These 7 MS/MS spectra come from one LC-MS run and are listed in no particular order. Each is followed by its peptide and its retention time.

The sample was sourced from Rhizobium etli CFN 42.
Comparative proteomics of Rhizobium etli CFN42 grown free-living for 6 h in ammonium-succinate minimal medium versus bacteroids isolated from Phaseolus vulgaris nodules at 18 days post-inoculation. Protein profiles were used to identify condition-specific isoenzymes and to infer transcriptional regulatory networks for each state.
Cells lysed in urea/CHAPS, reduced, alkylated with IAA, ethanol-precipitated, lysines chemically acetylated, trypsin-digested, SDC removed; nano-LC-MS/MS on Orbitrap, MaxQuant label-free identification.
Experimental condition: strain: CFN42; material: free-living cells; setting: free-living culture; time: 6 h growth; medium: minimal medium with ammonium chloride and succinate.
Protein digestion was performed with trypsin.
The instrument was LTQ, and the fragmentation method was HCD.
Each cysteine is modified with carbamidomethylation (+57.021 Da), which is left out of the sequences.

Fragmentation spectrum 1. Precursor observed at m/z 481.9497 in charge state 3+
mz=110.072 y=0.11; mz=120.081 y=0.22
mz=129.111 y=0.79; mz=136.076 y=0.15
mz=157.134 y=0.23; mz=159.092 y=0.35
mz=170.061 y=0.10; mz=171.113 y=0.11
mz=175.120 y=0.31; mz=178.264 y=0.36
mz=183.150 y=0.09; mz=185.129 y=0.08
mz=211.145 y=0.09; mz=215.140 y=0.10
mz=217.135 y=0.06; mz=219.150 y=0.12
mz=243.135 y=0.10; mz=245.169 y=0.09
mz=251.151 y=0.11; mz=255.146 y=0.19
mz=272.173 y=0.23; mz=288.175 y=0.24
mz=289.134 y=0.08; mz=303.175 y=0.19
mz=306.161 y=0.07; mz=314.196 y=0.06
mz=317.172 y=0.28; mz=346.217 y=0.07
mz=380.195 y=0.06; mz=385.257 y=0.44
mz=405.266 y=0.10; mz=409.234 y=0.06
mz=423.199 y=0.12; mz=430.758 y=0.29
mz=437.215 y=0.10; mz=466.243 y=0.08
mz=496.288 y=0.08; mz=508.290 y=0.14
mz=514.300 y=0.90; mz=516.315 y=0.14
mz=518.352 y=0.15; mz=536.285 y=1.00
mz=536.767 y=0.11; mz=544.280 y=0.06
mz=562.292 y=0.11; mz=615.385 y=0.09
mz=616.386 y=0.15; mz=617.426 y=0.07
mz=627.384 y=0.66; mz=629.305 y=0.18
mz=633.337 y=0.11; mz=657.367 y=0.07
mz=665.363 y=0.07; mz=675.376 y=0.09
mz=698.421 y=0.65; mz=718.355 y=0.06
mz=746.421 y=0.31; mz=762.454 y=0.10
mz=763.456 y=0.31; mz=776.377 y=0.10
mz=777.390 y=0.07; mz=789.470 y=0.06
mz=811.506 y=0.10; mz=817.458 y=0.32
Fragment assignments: 175.120 = y1 +R, 272.173 = y2 +P, 385.257 = y3 +L, 514.300 = y4 +E, 627.384 = y5 +L, 314.196 = y5++, 698.421 = y6 +A, 811.506 = y7 +L, 251.151 = b2 +IH, 380.195 = b3 +E, 437.215 = b4 +G, 536.285 = b5 +V, 633.337 = b6 +P, 317.172 = b6++, 746.421 = b7 +L, 817.458 = b8 +A, 409.234 = b8++, 255.146 = y2-NH3, 496.288 = y4-H2O, 657.367 = y12-NH3++, 508.290 = a5, 157.134 = int LA-CO, 183.150 = int PL-CO, 185.129 = int LA, 211.145 = int PL, 215.140 = int LE-CO, 243.135 = int LE, 423.199 = int HEGV, 110.072 = immonium H
Proposed peptide: IHEGVPLALELPR
P(correct): 99%
RT (min): 121.4

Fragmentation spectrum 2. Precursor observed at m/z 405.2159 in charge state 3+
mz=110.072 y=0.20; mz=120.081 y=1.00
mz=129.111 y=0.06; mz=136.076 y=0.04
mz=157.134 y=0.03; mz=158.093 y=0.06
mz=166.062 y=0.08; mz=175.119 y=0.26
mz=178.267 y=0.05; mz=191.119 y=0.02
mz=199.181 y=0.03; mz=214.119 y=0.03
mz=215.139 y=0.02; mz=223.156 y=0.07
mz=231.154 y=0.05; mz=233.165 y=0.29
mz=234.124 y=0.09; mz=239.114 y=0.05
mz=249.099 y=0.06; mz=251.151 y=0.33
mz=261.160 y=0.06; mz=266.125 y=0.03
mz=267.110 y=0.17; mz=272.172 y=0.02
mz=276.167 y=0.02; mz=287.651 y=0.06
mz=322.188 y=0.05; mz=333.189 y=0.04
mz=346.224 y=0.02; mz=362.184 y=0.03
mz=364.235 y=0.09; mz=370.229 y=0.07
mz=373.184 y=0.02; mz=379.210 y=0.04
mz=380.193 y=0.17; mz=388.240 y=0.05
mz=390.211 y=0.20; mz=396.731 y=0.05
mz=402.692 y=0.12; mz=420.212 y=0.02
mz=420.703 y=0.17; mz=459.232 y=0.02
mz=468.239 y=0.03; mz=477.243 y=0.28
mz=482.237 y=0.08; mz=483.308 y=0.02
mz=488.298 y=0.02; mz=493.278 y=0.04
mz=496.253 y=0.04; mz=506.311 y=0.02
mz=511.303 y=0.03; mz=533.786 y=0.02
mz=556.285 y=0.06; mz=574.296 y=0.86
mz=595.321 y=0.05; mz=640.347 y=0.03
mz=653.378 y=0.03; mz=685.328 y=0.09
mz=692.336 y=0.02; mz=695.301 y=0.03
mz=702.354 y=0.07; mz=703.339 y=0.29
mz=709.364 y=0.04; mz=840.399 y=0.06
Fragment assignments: 175.119 = y1 +R, 276.167 = y2 +T, 333.189 = y3 +G, 390.211 = y4 +G, 477.243 = y5 +S, 574.296 = y6 +P, 287.651 = y6++, 703.339 = y7 +Q[Deamidated], 840.399 = y8 +H, 420.703 = y8++, 533.786 = y10++ +LL, 261.160 = b2 +FL, 511.303 = b4 +LH, 640.347 = b5 +Q[Deamidated], 158.093 = y1-NH3, 373.184 = y4-NH3, 459.232 = y5-H2O, 556.285 = y6-H2O, 685.328 = y7-H2O, 468.239 = y9-H2O++, 233.165 = a2, 483.308 = a4, 223.156 = int LH-CO, 239.114 = int HQ[Deamidated]-CO, 251.151 = int LH, 267.110 = int HQ[Deamidated], 364.235 = int LLH, 380.193 = int LHQ[Deamidated], 493.278 = int LLHQ[Deamidated], 110.072 = immonium H, 120.081 = immonium F
Proposed peptide: FLLHQ[Deamidated]PSGGTR
P(correct): 99%
RT (min): 60.0

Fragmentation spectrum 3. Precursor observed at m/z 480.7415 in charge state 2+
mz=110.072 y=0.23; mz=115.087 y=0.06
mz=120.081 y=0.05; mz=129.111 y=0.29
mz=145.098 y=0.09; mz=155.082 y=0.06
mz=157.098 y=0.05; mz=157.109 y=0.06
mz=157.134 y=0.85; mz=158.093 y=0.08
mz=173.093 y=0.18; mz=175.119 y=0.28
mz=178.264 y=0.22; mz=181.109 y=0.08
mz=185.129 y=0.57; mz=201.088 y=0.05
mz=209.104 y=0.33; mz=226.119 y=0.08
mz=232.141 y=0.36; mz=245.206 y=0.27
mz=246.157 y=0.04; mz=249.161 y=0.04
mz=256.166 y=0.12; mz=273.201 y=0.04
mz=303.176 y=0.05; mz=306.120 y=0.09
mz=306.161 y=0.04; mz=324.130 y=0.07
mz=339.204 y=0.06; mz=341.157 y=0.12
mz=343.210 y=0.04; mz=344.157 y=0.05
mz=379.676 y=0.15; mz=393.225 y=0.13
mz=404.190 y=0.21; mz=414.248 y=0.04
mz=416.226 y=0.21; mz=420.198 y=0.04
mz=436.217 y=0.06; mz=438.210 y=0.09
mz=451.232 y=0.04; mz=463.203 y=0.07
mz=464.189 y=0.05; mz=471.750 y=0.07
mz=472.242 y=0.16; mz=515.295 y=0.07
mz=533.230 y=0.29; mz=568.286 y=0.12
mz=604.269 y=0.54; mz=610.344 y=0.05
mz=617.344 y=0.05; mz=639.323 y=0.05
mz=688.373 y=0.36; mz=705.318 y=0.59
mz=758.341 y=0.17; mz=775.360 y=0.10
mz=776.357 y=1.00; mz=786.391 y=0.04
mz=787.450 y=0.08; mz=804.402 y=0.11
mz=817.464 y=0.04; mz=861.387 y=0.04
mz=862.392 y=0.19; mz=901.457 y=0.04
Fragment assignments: 175.119 = y1 +R, 232.141 = y2 +G, 404.190 = y4 +GN[Deamidated], 533.230 = y5 +E, 604.269 = y6 +A, 705.318 = y7 +T, 776.357 = y8 +A, 185.129 = b2 +AL, 256.166 = b3 +A, 157.109 = y1-H2O, 158.093 = y1-NH3, 344.157 = y7-H2O++, 758.341 = y8-H2O, 379.676 = y8-H2O++, 436.217 = y9-H2O++, 339.204 = b4-H2O, 157.134 = a2, 145.098 = int AT-CO, 155.082 = int AT-H2O, 173.093 = int AT, 201.088 = int AE
Proposed peptide: ALATAEGN[Deamidated]GR
P(correct): 99%
RT (min): 32.0

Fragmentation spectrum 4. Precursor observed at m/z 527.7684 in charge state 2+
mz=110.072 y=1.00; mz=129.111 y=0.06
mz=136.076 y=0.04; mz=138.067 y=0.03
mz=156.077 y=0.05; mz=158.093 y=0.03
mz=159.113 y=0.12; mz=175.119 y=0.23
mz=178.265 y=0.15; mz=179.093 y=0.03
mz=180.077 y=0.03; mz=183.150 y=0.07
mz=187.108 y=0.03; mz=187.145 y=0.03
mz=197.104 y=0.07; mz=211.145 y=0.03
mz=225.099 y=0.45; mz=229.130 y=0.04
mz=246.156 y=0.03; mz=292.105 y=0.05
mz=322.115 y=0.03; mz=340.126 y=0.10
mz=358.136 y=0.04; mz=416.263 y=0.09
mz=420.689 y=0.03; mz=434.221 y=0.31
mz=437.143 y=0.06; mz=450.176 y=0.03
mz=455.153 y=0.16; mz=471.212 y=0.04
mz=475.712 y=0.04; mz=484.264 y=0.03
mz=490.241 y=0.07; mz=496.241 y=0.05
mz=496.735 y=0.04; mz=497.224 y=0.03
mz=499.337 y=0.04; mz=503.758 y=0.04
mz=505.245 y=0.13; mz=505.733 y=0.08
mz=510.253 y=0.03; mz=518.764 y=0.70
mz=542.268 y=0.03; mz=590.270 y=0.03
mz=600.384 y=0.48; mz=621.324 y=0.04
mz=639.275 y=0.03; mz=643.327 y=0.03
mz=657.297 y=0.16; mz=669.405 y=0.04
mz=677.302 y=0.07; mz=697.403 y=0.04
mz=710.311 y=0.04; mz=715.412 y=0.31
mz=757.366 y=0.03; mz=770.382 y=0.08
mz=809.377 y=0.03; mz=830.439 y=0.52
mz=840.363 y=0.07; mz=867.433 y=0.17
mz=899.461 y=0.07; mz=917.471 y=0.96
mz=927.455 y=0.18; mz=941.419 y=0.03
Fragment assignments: 175.119 = y1 +R, 246.156 = y2 +A, 416.263 = y4 +AV, 600.384 = y6 +AI, 715.412 = y7 +N[Deamidated], 830.439 = y8 +D, 917.471 = y9 +S, 225.099 = b2 +HS, 340.126 = b3 +D, 455.153 = b4 +N[Deamidated], 639.275 = b6 +AI, 710.311 = b7 +A, 809.377 = b8 +V, 158.093 = y1-NH3, 229.130 = y2-NH3, 899.461 = y9-H2O, 322.115 = b3-H2O, 437.143 = b4-H2O, 197.104 = a2, 518.764 = precursor-H2O++, 110.072 = immonium H
Proposed peptide: HSDN[Deamidated]AIAVAR
P(correct): 99%
RT (min): 36.3

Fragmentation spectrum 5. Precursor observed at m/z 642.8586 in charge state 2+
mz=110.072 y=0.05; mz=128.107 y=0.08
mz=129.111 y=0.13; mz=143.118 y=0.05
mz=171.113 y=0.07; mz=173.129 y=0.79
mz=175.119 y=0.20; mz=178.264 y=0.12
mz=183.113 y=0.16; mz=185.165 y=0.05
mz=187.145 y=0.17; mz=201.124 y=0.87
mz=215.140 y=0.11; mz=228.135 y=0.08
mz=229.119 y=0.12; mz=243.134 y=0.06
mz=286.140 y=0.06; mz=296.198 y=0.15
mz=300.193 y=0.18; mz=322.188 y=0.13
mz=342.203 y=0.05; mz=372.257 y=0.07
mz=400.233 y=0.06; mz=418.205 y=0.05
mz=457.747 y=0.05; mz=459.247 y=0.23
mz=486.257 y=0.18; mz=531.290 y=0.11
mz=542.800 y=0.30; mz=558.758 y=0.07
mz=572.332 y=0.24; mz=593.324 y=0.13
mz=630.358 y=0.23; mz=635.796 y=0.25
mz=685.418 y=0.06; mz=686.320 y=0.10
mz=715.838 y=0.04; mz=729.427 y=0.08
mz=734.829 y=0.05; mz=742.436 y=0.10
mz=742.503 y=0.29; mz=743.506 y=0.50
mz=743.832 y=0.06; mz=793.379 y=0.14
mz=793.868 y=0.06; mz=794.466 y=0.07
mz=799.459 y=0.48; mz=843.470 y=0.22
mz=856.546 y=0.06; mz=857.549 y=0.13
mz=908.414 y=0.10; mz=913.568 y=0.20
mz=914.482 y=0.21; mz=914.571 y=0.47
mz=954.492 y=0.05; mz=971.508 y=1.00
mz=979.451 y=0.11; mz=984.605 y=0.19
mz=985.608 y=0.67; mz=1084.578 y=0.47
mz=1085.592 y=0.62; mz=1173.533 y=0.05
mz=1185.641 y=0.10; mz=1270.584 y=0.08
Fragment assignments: 175.119 = y1 +R, 322.188 = y2 +F, 459.247 = y3 +H, 572.332 = y4 +I, 685.418 = y5 +I, 742.436 = y6 +G, 799.459 = y7 +G, 400.233 = y7++, 914.482 = y8 +D, 457.747 = y8++, 971.508 = y9 +G, 542.800 = y10++ +L, 1185.641 = y11 +T, 593.324 = y11++, 201.124 = b2 +VT, 486.257 = b5 +LGD, 183.113 = b2-H2O, 296.198 = b3-H2O, 173.129 = a2, 143.118 = int LG-CO, 171.113 = int LG, 187.145 = int TL-CO, 215.140 = int TL, 228.135 = int GGI, 286.140 = int LGD, 110.072 = immonium H
Proposed peptide: VTLGDGGIIHFR
P(correct): 99%
RT (min): 108.9

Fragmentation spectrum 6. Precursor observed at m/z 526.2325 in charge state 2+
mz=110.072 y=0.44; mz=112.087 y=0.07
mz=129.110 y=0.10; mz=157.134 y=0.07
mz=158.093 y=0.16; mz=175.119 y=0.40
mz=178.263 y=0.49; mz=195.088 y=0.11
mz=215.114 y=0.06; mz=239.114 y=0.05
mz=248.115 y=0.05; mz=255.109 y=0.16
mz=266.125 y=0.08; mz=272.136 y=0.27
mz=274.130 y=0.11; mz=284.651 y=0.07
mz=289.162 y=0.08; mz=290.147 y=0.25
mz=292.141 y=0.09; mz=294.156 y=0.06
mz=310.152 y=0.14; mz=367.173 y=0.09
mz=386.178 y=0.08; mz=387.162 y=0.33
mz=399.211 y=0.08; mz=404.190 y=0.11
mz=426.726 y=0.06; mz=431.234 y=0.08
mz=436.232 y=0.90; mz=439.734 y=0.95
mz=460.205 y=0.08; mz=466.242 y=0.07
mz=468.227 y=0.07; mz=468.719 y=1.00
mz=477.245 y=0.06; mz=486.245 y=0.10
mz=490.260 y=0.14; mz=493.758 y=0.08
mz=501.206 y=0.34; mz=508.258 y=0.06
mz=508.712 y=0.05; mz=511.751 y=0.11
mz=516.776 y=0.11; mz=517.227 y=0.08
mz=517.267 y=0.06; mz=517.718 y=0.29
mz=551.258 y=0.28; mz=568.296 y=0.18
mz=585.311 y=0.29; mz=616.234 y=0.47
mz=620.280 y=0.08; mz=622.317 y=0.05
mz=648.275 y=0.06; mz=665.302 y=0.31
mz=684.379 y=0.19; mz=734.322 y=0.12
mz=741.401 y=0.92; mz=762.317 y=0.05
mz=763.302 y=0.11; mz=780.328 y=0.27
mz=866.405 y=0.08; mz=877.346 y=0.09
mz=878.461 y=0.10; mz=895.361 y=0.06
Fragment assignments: 175.119 = y1 +R, 289.162 = y3 +GG, 436.232 = y4 +F, 551.258 = y5 +D, 665.302 = y6 +N, 780.328 = y7 +N[Deamidated], 468.719 = y8++ +R, 272.136 = b2 +DR, 387.162 = b3 +N[Deamidated], 501.206 = b4 +N, 616.234 = b5 +D, 763.302 = b6 +F, 877.346 = b8 +GG, 158.093 = y1-NH3, 215.114 = y2-NH3, 648.275 = y6-NH3, 762.317 = y7-H2O, 460.205 = y8-NH3++, 255.109 = b2-NH3, 517.227 = precursor-H2O++, 517.718 = precursor-NH3++, 386.178 = int RN[Deamidated]N, 112.087 = immonium R-NH3
Proposed peptide: DRN[Deamidated]NDFGGR
P(correct): 98%
RT (min): 28.4

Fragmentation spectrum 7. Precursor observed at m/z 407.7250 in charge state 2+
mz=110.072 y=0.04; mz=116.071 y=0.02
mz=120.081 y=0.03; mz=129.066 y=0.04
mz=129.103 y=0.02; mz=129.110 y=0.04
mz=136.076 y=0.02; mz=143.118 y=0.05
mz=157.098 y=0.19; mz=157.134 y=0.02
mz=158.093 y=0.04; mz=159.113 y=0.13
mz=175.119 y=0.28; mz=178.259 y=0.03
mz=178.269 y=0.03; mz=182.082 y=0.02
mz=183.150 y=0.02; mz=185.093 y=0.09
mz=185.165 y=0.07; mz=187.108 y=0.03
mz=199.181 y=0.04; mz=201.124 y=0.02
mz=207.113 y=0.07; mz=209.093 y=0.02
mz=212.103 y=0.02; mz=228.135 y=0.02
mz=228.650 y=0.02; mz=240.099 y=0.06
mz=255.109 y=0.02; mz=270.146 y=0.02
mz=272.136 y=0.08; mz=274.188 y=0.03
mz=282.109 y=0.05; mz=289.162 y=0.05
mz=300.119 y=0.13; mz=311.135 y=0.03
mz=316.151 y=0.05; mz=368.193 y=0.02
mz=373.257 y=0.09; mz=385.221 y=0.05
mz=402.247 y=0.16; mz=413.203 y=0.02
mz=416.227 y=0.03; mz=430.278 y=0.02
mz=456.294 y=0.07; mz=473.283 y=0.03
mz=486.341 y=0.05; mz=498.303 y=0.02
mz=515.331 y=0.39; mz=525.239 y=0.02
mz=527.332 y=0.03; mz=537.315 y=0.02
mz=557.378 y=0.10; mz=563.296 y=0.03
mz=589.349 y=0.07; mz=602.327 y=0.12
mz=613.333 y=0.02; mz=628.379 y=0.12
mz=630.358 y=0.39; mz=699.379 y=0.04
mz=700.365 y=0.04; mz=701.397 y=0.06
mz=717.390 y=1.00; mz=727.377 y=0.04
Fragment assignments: 175.119 = y1 +R, 289.162 = y2 +N, 402.247 = y3 +L, 515.331 = y4 +I, 630.358 = y5 +D, 717.390 = y6 +S, 185.093 = b2 +PS, 300.119 = b3 +D, 413.203 = b4 +I, 158.093 = y1-NH3, 272.136 = y2-NH3, 385.221 = y3-NH3, 498.303 = y4-NH3, 613.333 = y5-NH3, 699.379 = y6-H2O, 700.365 = y6-NH3, 282.109 = b3-H2O, 157.098 = a2, 228.135 = int LN, 316.151 = int SDI
Proposed peptide: PSDILNR
P(correct): 99%
RT (min): 45.3